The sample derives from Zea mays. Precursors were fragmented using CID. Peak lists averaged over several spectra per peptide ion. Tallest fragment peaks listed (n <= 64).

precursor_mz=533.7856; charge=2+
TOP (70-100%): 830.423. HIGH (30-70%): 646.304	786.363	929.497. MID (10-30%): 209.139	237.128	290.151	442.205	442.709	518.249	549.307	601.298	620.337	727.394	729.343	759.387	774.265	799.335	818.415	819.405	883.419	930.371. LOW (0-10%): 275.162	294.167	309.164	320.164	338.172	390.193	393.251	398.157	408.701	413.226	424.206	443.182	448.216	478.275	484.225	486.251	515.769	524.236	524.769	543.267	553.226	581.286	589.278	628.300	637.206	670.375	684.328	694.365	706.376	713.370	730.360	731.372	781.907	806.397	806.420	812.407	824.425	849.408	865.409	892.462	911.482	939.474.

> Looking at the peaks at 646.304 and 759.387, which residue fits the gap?
Measured gap 113.083 versus residue mass 113.084: a match to leucine or isoleucine (L/I).

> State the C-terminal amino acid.
Lysine (K)

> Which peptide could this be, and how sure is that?
HVALGAAGDGAK
Chance of being right: 99%

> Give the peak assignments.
{"830.423": "y10+", "646.304": "y8+", "929.497": "y11+", "759.387": "y9+", "237.128": "b2+", "549.307": "b6+", "290.151": "b3-H2O+", "518.249": "y6+", "620.337": "b7+", "209.139": "a2+", "849.408": "b10+", "390.193": "y4+", "911.482": "y11-H2O+", "589.278": "y7+", "812.407": "y10-H2O+", "524.769": "precursor-H2O++", "275.162": "y3+", "478.275": "b5+", "628.300": "y8-H2O+"}

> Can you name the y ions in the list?
y3, y4, y6, y7, y8, y9, y10 and y11.

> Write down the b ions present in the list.
b2, b5, b6, b7 and b10.

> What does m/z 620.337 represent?
m/z 620.337 represents b7+, namely the first 7 residues (HVALGAA), charge 1+.